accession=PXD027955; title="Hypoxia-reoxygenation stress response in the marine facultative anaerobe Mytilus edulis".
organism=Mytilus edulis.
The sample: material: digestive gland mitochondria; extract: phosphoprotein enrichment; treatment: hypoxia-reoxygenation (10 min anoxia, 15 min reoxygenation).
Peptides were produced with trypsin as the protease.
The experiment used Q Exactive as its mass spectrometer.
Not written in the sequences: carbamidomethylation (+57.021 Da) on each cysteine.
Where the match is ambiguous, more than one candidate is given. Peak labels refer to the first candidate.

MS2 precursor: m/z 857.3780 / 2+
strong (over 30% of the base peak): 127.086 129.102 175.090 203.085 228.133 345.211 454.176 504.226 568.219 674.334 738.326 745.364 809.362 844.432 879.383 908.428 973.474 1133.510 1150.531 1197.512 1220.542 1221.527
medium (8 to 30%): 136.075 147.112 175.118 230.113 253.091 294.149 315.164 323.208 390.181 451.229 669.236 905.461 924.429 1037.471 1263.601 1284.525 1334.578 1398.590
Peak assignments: 147.11 [y1], 294.15 [y2], 454.18 [y3], 568.22 [y4], 738.33 [y6], 809.36 [y7], 908.43 [y8], 1037.47 [y9], 1197.51 [y10], 1284.53 [y11], 1398.59 [y12], 203.09 [b2], 129.10 [y1-H2O], 390.18 [y3-CH4SO], 504.23 [y4-CH4SO], 745.36 [y7-CH4SO], 844.43 [y8-CH4SO], 973.47 [y9-CH4SO], 1133.51 [y10-CH4SO], 1220.54 [y11-CH4SO], 1334.58 [y12-CH4SO], 175.09 [a2], 228.13 [internal VAG], 315.16 [internal LNS]
Ranking: {"AMLNSCEVAGLNCM(+15.99)K": 0.99}
Formula: C67H116N20O24S4
Theoretical neutral mass: 1712.7354 Da
Matched intensity: 66%
Backbone bonds with an ion: 12 of 14
Observed mass: 1712.741 Da